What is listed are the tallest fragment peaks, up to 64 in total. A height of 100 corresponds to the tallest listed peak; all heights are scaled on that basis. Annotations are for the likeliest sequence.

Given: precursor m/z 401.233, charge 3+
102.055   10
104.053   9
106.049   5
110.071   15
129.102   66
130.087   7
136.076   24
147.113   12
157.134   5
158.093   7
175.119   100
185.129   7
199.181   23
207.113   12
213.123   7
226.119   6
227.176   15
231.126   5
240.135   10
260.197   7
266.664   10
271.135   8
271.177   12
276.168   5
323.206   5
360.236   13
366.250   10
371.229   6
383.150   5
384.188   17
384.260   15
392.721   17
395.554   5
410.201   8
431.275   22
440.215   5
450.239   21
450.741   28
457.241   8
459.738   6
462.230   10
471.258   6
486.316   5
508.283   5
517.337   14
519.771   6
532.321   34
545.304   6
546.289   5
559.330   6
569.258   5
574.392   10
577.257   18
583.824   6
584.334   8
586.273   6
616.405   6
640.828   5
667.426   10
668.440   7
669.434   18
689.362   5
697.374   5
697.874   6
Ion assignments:
102.055 Imm-E
129.102 y1-H2O
130.087 y1-NH3
147.113 y1
260.197 y2
395.554 prec-NH3 3+
440.215 b4-NH3
457.241 b4
517.337 y4
569.258 b5-NH3
616.405 y5
Assignment: KVNDEVEKLK (confidence 0.90)
Share of listed intensity explained: 18% | Bond coverage: 5 of 9 | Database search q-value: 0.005 | Order not shown by the fragments: K1-D4, E7-K8

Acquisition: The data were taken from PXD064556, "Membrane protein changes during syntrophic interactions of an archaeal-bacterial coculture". Organisms in this study: Nitratidesulfovibrio vulgaris str. Hildenborough and Methanococcus maripaludis S2. Sample conditions: treatment: monoculture; material: whole cells; medium: CCMA medium, anaerobic, 37 °C; time: stationary phase. The digest was prepared with trypsin. Spectra were recorded on Orbitrap Exploris 480 using HCD fragmentation.